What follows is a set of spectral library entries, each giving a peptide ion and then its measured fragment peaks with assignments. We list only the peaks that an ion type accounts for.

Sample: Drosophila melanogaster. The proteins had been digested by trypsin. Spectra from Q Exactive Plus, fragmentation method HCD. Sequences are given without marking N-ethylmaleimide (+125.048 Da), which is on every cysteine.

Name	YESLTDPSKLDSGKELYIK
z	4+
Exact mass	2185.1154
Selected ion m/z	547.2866
157.098 -- 12 = int(PS-CO)
173.129 -- 85 = int(SL-CO)
183.113 -- 9 = int(SL-H2O)
185.093 -- 9 = int(PS)
186.124 -- 6 = int(GK)
187.145 -- 7 = int(LT-CO)
189.087 -- 4 = int(ES-CO)
199.072 -- 6 = int(ES-H2O)
201.124 -- 42 = int(SL)
215.139 -- 6 = int(LT)
217.082 -- 10 = int(ES)
229.118 -- 26 = int(LD)
260.197 -- 12 = y2
265.118 -- 82 = a2
293.113 -- 41 = b2
302.171 -- 7 = int(SLT)
313.188 -- 11 = int(PSK)
362.135 -- 5 = b3-H2O
380.146 -- 8 = b3
417.199 -- 6 = int(SLTD)
423.261 -- 6 = y3
425.755 -- 4 = y7(2+)
469.270 -- 23 = y8(2+)
493.280 -- 56 = y13(3+)
526.782 -- 5 = y9(2+)
536.347 -- 8 = y4
541.299 -- 14 = int(PSKLD)
542.783 -- 4 = precursor-H2O(4+)
565.307 -- 9 = y15(3+)
583.331 -- 6 = y10(2+)
603.000 -- 8 = y16(3+)
632.011 -- 34 = y17(3+)
647.375 -- 14 = y11(2+)
665.389 -- 16 = y5
675.024 -- 4 = y18(3+)
681.887 -- 5 = y12-H2O(2+)
690.890 -- 10 = y12(2+)
691.395 -- 10 = y12(2+) iso1
730.416 -- 5 = y13-H2O(2+)
730.914 -- 5 = y13-H2O(2+) iso1
739.417 -- 100 = y13(2+)
796.931 -- 22 = y14(2+)
847.455 -- 48 = y15(2+)
937.537 -- 11 = y8
1052.564 -- 11 = y9
1165.646 -- 7 = y10
Confidence: 0.99

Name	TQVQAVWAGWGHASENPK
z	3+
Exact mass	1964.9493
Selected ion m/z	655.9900
147.113 -- 7 = y1
159.092 -- 14 = W immonium
200.103 -- 5 = int(QA)
200.139 -- 4 = int(QV-CO)
212.103 -- 9 = b2-H2O
213.087 -- 5 = b2-NH3
226.155 -- 5 = y2-H2O
228.134 -- 22 = int(QV)
230.114 -- 100 = b2
244.165 -- 14 = y2
286.154 -- 4 = int(VW)
299.172 -- 34 = int(VQA)
311.172 -- 4 = b3-H2O
329.182 -- 19 = b3
358.208 -- 5 = y3
398.240 -- 5 = int(VQAV)
485.253 -- 8 = int(QAVW)
541.756 -- 19 = y10(2+)
574.284 -- 7 = y5
577.271 -- 26 = y11(2+)
645.320 -- 10 = y6
661.798 -- 6 = y12-NH3(2+)
670.313 -- 32 = y12(2+)
719.846 -- 25 = y13(2+)
755.365 -- 29 = y14(2+)
782.382 -- 5 = y7
810.392 -- 10 = y15-H2O(2+)
810.881 -- 22 = y15-NH3(2+)
819.395 -- 20 = y15(2+)
839.404 -- 23 = y8
868.929 -- 34 = y16(2+)
1025.482 -- 17 = y9
1082.501 -- 29 = y10
1153.539 -- 28 = y11
1339.620 -- 28 = y12
Confidence: 0.99

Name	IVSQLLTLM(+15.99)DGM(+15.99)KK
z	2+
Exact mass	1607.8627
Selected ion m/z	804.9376
129.103 -- 49 = y1-H2O
130.086 -- 20 = y1-NH3
147.113 -- 45 = y1
185.165 -- 66 = a2
213.160 -- 64 = b2
300.193 -- 10 = b3
315.167 -- 8 = int(VSQ)
329.182 -- 23 = int(SQL)
410.239 -- 11 = b4-H2O
428.250 -- 32 = b4
442.268 -- 15 = int(SQLL)
479.268 -- 16 = y4
513.343 -- 10 = a5
541.335 -- 25 = b5
594.294 -- 14 = y5
654.420 -- 10 = b6
655.349 -- 10 = y11(2+)
666.865 -- 31 = y12-CH4SO(2+)
677.332 -- 8 = y6-CH4SO
689.862 -- 12 = y12-H2O(2+)
698.863 -- 81 = y12(2+)
723.319 -- 7 = y6-H2O
737.454 -- 8 = b7-H2O
741.329 -- 22 = y6
772.941 -- 100 = precursor-CH4SO(2+)
790.418 -- 13 = y7-CH4SO
795.938 -- 9 = precursor-H2O(2+)
796.437 -- 10 = precursor-H2O(2+) iso1
854.420 -- 17 = y7
891.463 -- 34 = y8-CH4SO
955.461 -- 70 = y8
1004.546 -- 28 = y9-CH4SO
1050.540 -- 9 = y9-H2O
1068.545 -- 56 = y9
1117.635 -- 11 = y10-CH4SO
1181.630 -- 24 = y10
1332.731 -- 19 = y12-CH4SO
1396.714 -- 21 = y12
Confidence: 0.99

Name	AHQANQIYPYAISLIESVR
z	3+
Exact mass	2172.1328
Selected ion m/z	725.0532
157.134 -- 2 = int(AI-CO)
173.129 -- 3 = int(IS-CO)
175.119 -- 10 = y1
185.129 -- 2 = int(AI)
201.124 -- 4 = int(IS)
209.104 -- 7 = b2
233.129 -- 29 = int(YP-CO)
243.109 -- 3 = int(NQ)
261.123 -- 26 = int(YP)
274.187 -- 4 = y2
317.141 -- 6 = b6-NH3(2+)
325.654 -- 19 = b6(2+)
332.161 -- 35 = int(PYA)
337.162 -- 6 = b3
361.220 -- 15 = y3
373.684 -- 4 = b7-NH3(2+)
382.196 -- 9 = b7(2+)
408.199 -- 4 = b4
424.189 -- 2 = int(YPY)
445.245 -- 5 = int(PYAI)
455.216 -- 3 = b8-NH3(2+)
463.728 -- 7 = b8(2+)
490.262 -- 20 = y4
495.224 -- 4 = int(YPYA)
503.741 -- 2 = b9-NH3(2+)
512.253 -- 9 = b9(2+)
522.243 -- 8 = b5
532.277 -- 3 = int(PYAIS)
593.787 -- 4 = b10(2+)
603.346 -- 42 = y5
615.351 -- 2 = y11-H2O(2+)
620.794 -- 3 = b11-NH3(2+)
622.306 -- 2 = a6
624.354 -- 18 = y11(2+)
629.304 -- 8 = b11(2+)
633.273 -- 5 = b6-NH3
645.360 -- 2 = int(PYAISL)
650.301 -- 54 = b6
677.331 -- 2 = b12-NH3(2+)
685.848 -- 3 = b12(2+)
705.886 -- 6 = y12(2+)
716.431 -- 29 = y6
720.359 -- 3 = b13-H2O(2+)
729.364 -- 2 = b13(2+)
735.390 -- 6 = a7
746.359 -- 8 = b7-NH3
763.385 -- 65 = b7
785.453 -- 2 = y7-H2O
803.462 -- 80 = y7
898.456 -- 5 = b16-NH3(2+)
898.536 -- 2 = y8-H2O
909.422 -- 10 = b8-NH3
916.546 -- 45 = y8
926.448 -- 63 = b8
987.585 -- 45 = y9
1150.646 -- 21 = y10
1186.566 -- 4 = b10
1229.688 -- 3 = y11-H2O
1247.700 -- 100 = y11
1257.606 -- 11 = b11
1410.760 -- 13 = y12
1439.703 -- 3 = b13-H2O
Confidence: 0.99